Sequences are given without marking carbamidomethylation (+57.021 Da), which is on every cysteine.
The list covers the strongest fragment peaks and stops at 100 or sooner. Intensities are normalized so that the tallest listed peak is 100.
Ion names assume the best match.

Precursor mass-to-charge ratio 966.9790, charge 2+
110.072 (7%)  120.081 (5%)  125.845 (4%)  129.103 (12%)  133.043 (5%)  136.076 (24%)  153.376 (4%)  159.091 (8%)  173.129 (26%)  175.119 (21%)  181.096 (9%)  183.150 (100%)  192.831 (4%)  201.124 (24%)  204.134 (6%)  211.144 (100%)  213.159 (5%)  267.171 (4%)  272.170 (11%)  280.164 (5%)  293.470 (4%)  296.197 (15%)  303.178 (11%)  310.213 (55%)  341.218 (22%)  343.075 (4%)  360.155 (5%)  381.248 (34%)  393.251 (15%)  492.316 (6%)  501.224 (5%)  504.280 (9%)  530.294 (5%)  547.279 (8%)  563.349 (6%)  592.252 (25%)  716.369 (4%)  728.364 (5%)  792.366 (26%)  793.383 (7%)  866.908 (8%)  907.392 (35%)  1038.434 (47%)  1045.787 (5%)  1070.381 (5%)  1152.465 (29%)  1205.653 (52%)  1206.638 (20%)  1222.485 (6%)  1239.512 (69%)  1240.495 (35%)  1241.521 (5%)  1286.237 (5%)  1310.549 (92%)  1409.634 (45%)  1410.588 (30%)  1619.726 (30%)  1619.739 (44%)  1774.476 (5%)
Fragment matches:
  175.119 y1 +R
  303.178 y2 +Q
  592.252 y4 +CE
  792.366 y6 +TV
  907.392 y7 +D
  1038.434 y8 +M
  1152.465 y9 +N
  1239.512 y10 +S
  1310.549 y11 +A
  1409.634 y12 +V
  1619.739 y14 +PI
  201.124 b2 +LS
  1222.485 y10-NH3
  296.197 b3-H2O
  393.251 b4-H2O
  173.129 a2
  183.150 internal IP-CO
  211.144 internal IP
  213.159 internal IV
  310.213 internal PIV
  381.248 internal PIVA
  133.043 immonium C(cam)
Ranked matches: {"LSIPIVASNMDTVCEQR": "confident, 99%"}
Mods: only the fixed ones; Elemental formula: C80H137N23O28S2; Mass error: -0.5 ppm; Share of listed intensity explained: 68%; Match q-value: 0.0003; Order not fixed by the main ion series: L1-S2, P4-I5, T12-V13, C14-E15

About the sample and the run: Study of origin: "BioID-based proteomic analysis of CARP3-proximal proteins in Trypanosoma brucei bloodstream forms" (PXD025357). The biological material was derived from Trypanosoma brucei. Enzyme: trypsin. Acquisition was done on Q Exactive. The software merged each recognised isotope cluster into one peak at charge 1.